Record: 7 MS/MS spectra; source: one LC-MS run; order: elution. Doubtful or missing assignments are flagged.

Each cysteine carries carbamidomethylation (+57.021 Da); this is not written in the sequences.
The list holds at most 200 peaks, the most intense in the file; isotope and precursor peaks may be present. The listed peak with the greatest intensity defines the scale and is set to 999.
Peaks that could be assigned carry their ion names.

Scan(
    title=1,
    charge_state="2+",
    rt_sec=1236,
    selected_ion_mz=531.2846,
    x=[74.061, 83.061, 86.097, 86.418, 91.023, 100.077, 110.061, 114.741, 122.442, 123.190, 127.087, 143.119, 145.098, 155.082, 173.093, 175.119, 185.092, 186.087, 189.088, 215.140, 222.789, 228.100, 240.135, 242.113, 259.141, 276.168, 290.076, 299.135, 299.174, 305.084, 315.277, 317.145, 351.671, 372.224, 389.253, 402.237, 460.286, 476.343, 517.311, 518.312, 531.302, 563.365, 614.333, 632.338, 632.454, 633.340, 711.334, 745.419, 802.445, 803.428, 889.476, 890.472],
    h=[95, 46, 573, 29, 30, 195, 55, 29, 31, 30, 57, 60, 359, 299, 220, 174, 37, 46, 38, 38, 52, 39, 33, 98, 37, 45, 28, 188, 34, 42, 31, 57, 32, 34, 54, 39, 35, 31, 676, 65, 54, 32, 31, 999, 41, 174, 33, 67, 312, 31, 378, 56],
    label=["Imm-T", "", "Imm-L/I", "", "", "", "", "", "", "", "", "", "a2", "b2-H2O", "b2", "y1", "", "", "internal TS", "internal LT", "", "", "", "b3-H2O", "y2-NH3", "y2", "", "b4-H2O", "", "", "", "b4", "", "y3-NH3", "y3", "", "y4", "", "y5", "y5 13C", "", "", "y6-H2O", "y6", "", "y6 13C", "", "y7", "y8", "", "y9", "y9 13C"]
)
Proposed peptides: {"ATSGIN(deam)GALTR": 0.99}
Source protein: fumarate reductase (NADH) (SMACR_05782, A0A8S8ZKZ3)
Taxon: Sordaria macrospora
Precursor neutral mass: 1060.555 Da

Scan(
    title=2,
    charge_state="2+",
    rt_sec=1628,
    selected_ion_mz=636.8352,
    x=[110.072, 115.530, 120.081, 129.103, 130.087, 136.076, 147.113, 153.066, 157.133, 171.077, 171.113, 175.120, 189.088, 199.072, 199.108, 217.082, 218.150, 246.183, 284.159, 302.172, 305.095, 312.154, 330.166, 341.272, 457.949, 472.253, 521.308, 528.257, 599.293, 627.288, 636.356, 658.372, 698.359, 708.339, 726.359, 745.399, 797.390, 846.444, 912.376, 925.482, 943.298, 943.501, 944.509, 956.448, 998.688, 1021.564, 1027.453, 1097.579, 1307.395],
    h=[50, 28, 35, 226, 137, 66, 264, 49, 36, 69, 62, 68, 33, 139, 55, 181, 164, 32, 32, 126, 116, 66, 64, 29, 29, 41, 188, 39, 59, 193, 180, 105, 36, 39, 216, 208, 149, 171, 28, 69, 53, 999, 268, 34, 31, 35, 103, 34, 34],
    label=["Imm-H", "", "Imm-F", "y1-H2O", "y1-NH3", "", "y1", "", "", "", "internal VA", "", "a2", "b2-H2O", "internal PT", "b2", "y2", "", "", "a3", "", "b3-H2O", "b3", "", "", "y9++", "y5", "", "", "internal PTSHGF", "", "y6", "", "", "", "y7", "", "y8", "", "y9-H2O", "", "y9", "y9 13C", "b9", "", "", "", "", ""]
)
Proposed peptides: {"(fo)-STLPTSHGFVAK": 0.80, "S(fo)TLPTSHGFVAK": 0.05, "anything else": 0.15}
These differ only in where the modification sits.
Source protein: Aminotransferase class V domain-containing protein (SMACR_07302, A0A8S8ZNT8)
Taxon: Sordaria macrospora
Precursor neutral mass: 1271.656 Da

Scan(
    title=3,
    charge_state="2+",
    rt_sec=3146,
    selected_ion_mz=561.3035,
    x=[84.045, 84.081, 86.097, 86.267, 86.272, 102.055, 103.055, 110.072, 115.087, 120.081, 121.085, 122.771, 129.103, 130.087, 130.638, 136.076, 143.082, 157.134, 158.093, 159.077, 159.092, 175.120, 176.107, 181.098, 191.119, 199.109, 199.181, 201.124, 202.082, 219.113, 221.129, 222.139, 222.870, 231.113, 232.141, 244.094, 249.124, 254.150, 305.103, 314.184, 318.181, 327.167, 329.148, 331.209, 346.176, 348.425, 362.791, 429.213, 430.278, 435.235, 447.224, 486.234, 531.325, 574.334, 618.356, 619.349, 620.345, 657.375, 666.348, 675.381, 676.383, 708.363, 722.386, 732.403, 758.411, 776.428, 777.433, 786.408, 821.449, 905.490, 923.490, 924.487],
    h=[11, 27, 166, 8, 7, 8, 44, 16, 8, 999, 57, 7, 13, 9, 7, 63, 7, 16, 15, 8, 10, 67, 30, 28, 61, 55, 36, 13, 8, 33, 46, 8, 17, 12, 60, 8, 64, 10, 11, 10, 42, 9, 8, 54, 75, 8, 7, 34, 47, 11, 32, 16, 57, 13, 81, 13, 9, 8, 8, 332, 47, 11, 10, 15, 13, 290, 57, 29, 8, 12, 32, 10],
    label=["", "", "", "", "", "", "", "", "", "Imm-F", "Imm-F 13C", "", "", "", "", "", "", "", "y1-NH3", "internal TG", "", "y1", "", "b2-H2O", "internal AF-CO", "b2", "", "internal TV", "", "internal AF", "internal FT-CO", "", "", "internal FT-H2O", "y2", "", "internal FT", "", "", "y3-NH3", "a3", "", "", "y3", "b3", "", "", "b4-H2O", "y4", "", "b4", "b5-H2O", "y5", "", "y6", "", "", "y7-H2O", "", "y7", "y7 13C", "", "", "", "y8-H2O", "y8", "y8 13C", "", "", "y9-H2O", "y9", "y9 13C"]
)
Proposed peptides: {"(fo)-VAFTGSTVVGR": 0.85, "anything else": 0.15}
Source protein: Aldehyde dehydrogenase (SMACR_08869, A0A8S8ZEQ2)
Taxon: Sordaria macrospora
Precursor neutral mass: 1120.592 Da

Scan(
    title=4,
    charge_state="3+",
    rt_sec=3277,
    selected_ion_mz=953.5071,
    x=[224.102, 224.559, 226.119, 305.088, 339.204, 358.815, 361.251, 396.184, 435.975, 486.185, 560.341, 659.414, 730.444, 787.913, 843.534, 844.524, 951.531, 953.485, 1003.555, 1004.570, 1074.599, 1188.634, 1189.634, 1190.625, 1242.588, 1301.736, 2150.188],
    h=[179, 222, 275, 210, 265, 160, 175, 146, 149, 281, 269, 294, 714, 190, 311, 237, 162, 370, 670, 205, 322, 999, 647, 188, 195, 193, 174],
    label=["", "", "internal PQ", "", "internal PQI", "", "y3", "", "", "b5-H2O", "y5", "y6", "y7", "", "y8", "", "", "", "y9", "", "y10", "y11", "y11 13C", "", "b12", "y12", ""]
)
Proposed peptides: {"EGTDTSQGKPQIISNINACLAVQATIK picked at isotope +1": 0.85, "anything else": 0.15}
Source protein: T-complex protein 1 subunit eta (SMACR_06061, A0A8S8ZLD2)
Taxon: Sordaria macrospora
Precursor neutral mass: 2857.499 Da (M+1 peak)

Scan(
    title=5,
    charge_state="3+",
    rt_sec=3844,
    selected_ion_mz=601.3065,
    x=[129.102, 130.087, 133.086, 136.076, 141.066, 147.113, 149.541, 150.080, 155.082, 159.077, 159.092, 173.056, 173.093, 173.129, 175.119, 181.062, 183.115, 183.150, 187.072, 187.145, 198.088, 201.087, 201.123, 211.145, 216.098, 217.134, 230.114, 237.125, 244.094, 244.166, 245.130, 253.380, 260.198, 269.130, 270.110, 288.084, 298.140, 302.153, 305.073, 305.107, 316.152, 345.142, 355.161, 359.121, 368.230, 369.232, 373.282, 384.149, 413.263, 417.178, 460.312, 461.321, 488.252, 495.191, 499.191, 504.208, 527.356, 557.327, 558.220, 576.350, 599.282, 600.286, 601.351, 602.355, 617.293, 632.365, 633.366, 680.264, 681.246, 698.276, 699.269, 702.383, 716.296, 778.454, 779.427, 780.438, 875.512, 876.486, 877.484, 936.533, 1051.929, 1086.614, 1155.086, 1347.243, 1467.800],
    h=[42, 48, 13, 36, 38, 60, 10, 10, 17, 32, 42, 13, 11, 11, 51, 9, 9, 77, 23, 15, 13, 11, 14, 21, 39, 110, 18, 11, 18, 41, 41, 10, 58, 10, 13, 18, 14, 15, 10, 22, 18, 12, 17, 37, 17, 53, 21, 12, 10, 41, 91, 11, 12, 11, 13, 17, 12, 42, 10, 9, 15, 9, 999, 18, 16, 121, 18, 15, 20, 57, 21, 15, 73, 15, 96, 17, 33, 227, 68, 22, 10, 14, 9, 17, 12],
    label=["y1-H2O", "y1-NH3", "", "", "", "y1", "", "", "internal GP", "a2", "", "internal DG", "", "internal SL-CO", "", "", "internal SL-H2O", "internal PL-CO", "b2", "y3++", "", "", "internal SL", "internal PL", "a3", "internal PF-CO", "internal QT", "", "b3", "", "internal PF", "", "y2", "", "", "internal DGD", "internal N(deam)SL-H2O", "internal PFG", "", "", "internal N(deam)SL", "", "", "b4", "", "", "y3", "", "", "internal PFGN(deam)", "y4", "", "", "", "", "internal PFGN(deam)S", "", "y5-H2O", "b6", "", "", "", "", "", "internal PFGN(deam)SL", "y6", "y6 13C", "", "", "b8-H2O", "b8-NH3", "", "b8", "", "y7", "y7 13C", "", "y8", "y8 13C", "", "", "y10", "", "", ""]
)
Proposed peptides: {"ADGDAQTGPLPFGN(deam)SLLK": 0.98}
Source protein: Aminotransferase class V domain-containing protein (SMACR_07302, A0A8S8ZNT8)
Taxon: Sordaria macrospora
Precursor neutral mass: 1800.898 Da

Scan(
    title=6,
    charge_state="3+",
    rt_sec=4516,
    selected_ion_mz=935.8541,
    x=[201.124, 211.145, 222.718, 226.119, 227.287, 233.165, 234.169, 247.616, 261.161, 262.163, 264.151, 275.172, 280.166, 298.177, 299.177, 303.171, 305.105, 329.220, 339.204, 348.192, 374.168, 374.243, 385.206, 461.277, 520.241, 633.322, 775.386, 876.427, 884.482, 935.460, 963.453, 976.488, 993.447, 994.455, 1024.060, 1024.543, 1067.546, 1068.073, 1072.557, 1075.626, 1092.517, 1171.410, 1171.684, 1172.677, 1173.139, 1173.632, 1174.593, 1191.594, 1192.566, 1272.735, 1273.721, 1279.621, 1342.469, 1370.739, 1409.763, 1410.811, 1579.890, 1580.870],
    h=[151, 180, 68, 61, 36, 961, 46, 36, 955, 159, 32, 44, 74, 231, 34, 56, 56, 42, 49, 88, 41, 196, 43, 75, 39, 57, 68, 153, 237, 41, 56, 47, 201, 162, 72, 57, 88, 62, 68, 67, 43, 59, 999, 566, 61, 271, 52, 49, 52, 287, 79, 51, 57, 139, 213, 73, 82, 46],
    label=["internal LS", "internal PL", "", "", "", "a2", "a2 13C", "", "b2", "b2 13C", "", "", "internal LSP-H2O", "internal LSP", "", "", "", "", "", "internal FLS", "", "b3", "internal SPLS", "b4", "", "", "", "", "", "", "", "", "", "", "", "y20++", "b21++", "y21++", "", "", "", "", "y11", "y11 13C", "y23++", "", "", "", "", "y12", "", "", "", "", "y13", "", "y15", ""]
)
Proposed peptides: {"IFLSPLSPGQN(deam)AGLHTPPSFASALLIR": 0.75, "IFLSPLSPGQ(deam)NAGLHTPPSFASALLIR": 0.10, "anything else": 0.15}
These differ only in where the modification sits.
Source protein: Amidohydrolase 3 domain-containing protein (SMACR_01410, A0A8S8ZXU6)
Taxon: Sordaria macrospora
Precursor neutral mass: 2804.540 Da

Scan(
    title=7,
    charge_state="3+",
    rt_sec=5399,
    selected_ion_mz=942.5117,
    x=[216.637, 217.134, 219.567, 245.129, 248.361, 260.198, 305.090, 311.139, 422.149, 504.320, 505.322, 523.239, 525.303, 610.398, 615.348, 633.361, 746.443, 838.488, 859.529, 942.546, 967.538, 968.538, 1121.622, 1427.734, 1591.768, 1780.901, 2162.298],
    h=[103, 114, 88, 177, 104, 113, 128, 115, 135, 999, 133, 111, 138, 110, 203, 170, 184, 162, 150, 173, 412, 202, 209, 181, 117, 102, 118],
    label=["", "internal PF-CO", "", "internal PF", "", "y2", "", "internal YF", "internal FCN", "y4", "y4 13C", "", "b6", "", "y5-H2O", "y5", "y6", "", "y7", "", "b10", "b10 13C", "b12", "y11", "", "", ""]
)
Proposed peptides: {"LPAGSVITVEPGIYFCNFIIEPFLK picked at isotope +1": 0.85, "anything else": 0.15}
Source protein: Xaa-Pro aminopeptidase (SMACR_04549, A0A8S8ZHE1)
Taxon: Sordaria macrospora
Precursor neutral mass: 2824.513 Da (M+1 peak)

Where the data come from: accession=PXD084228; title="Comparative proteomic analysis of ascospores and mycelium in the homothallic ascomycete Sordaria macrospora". The sample was sourced from Sordaria macrospora. Mycelium (liquid SWG, 4 days) or ascospores (solid SWG, 9-12 days) ground in liquid nitrogen, lysed; 12% SDS-PAGE lanes cut into 6 slices, in-gel digestion, C18 STAGE tips; nanoLC C18 on Q Exactive HF, data-dependent top-10 HCD. Experimental condition: genotype: wild type; medium: SWG medium. Protein digestion was performed with trypsin. The peptide ions were fragmented by HCD; the mass spectrometer was Q Exactive HF.